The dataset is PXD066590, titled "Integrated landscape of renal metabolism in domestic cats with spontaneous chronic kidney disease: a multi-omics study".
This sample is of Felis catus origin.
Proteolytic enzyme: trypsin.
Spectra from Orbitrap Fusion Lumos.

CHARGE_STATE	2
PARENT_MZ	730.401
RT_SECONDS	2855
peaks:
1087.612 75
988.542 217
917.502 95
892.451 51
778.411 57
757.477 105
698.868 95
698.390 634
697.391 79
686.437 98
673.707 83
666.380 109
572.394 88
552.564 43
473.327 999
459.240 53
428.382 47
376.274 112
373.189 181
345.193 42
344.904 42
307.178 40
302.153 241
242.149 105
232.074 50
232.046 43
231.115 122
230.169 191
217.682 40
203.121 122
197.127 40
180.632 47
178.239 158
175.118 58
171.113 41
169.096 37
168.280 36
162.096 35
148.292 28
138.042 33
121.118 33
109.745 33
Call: MVAAVAC[Carbamidomethyl]ANVPK[TMT6plex] (99%)
PTMs: carbamidomethylation on C7 and a TMT 6/10/11-plex tag on K12; Elemental formula: C60[13C]4H111N16[15N]O17S2; Calculated monoisotopic mass: 1458.7890 Da; Cleavages seen: 10 of 11; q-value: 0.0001; Protein match: methylcrotonoyl-CoA carboxylase (MCCC2, A0ABI8ABF5); Protein positions: 467-478; Protein's organism: Felis catus; Measured neutral mass: 1458.787 Da; Order not shown by the fragments: M1-V2
Ions assigned: int. VA at 171.113; int. VP at 197.127; a2 at 203.121; intact tag at 230.169; b2 at 231.115; int. AC[Carbamidomethyl] at 232.074; int. VAA at 242.149; b3 at 302.153; a4 at 345.193; b4 at 373.189; y1 at 376.274; y2 at 473.327; y3 at 572.394; y4 at 686.437; y5 at 757.477; y6 at 917.502; y7 at 988.542; y8 at 1087.612